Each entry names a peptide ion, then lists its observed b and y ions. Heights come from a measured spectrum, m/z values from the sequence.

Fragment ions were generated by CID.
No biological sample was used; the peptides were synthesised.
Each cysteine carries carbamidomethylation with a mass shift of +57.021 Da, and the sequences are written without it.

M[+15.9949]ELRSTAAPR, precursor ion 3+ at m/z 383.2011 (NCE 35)
<pre>
436.259 (100.0) y8^2
414.246 (86.1) y4
343.209 (51.9) y3
367.679 (40.8) b6^2
272.172 (39.5) y2
500.780 (32.9) y9^2
277.085 (15.6) b2
273.639 (13.5) b4^2
317.155 (9.1) b5^2
403.197 (7.8) b7^2
602.326 (7.0) y6
207.627 (5.6) y4^2
438.716 (5.5) b8^2
515.294 (4.6) y5
172.108 (3.9) y3^2
633.302 (3.5) b5
390.169 (3.4) b3
734.350 (2.9) b6
175.119 (2.7) y1
258.150 (2.6) y5^2
487.242 (2.6) b9^2
546.270 (2.3) b4
136.589 (2.0) y2^2
379.717 (1.0) y7^2
805.387 (1.0) b7
301.666 (1.0) y6^2
876.424 (0.1) b8
758.427 (0.1) y7
</pre>

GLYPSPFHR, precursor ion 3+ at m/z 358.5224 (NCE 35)
<pre>
452.227 (100.0) y7^2
370.696 (65.2) y6^2
171.113 (13.3) b2
334.176 (13.1) b3
459.246 (4.9) y3
556.299 (3.6) y4
175.119 (3.4) y1
322.169 (2.3) y5^2
278.653 (2.2) y4^2
508.769 (1.0) y8^2
431.229 (0.8) b4
312.178 (0.7) y2
643.331 (0.5) y5
518.261 (0.1) b5
450.224 (0.1) b8^2
615.314 (0.1) b6
740.384 (0.1) y6
230.127 (0.1) y3^2
</pre>

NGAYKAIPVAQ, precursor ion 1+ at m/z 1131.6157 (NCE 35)
<pre>
718.388 (100.0) b7
985.547 (34.1) b10
605.304 (15.7) b6
914.509 (11.8) b9
534.267 (5.6) b5
889.514 (3.7) y8
414.235 (3.2) y4
726.451 (3.1) y7
406.172 (3.0) b4
815.441 (1.8) b8
527.319 (1.8) y5
960.551 (1.7) y9
1017.573 (1.6) y10
598.356 (0.8) y6
</pre>

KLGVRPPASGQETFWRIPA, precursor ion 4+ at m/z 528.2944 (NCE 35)
<pre>
642.372 (100.0) y5
661.358 (9.6) y18^3
661.365 (9.6) b13^2
734.899 (8.0) b14^2
604.657 (7.0) y16^3
789.441 (5.7) y6
610.841 (5.0) b12^2
187.108 (4.0) y2
456.293 (3.5) y4
546.320 (3.0) b11^2
510.269 (2.8) y8^2
674.374 (2.5) b18^3
490.268 (2.4) b14^3
552.295 (2.0) b15^3
321.690 (1.9) y5^2
321.863 (1.9) b10^3
445.748 (1.7) y7^2
482.290 (1.2) b10^2
407.563 (1.1) b12^3
890.488 (0.8) y7
300.192 (0.8) y3
453.780 (0.7) b9^2
602.809 (0.5) y10^2
651.430 (0.4) b6
299.208 (0.3) b3
646.325 (0.3) y11^2
398.276 (0.3) b4
242.186 (0.2) b2
410.264 (0.2) b8^2
574.298 (0.2) y9^2
326.219 (0.2) b6^2
554.377 (0.2) b5
185.464 (0.2) b5^3
364.549 (0.1) b11^3
277.692 (0.1) b5^2
623.664 (0.1) y17^3
730.370 (0.1) y13^2
374.745 (0.1) b7^2
819.520 (0.1) b8
250.166 (0.1) b7^3
906.481 (0.1) y16^2
906.552 (0.1) b9
1019.531 (0.1) y8
963.573 (0.1) b10
962.531 (0.1) b17^2
991.534 (0.1) y18^2
1220.675 (0.1) b12
</pre>

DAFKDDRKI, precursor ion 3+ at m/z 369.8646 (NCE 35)
<pre>
266.166 (100.0) y4^2
461.261 (39.8) y7^2
577.262 (33.7) b5
208.653 (24.8) y3^2
462.235 (21.4) b4
488.746 (11.3) b8^2
692.289 (6.8) b6
496.780 (5.9) y8^2
187.071 (5.8) b2
387.727 (4.5) y6^2
132.102 (2.0) y1
346.648 (1.8) b6^2
334.140 (1.5) b3
323.680 (1.5) y5^2
646.352 (1.4) y5
289.134 (1.0) b5^2
531.325 (0.8) y4
416.298 (0.8) y3
260.197 (0.7) y2
424.698 (0.5) b7^2
848.390 (0.1) b7
</pre>